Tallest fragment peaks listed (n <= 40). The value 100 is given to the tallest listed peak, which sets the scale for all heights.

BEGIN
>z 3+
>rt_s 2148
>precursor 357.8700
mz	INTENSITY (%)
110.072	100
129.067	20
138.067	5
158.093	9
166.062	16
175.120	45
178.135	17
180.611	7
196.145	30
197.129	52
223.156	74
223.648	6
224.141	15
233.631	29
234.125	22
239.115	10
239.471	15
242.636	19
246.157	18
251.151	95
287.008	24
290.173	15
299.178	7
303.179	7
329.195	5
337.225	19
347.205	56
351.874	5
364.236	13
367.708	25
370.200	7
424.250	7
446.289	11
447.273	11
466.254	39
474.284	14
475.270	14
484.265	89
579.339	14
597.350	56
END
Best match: [Gln->pyro-Glu]-QILHIHTAR
How sure: highly likely
Chemical formula: C48H78N16O12
Theoretical neutral mass: 1070.5985 Da
Explained intensity: 80%
Cleavages seen: 7 of 8
Precursor neutral mass: 1070.588 Da
Order taken from the database: Q1-I2
Assigned peaks: 110.072 is imm(H), 158.093 is y1-NH3+, 175.120 is y1+, 197.129 is a2+, 223.156 is internal LH-CO, 233.631 is y4-H2O++, 234.125 is y4-NH3++, 239.115 is internal HT, 242.636 is y4++, 246.157 is y2+, 251.151 is internal LH, 290.173 is y5-H2O++, 299.178 is y5++, 329.195 is y3-H2O+, 347.205 is y3+, 351.874 is parent-H2O+++, 364.236 is internal ILH, 367.708 is y6++, 424.250 is y7++, 447.273 is a4+, 466.254 is y4-H2O+, 475.270 is b4+, 484.265 is y4+, 579.339 is y5-H2O+, 597.350 is y5+

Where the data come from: The sample under study is from Homo sapiens. Fragmentation = HCD.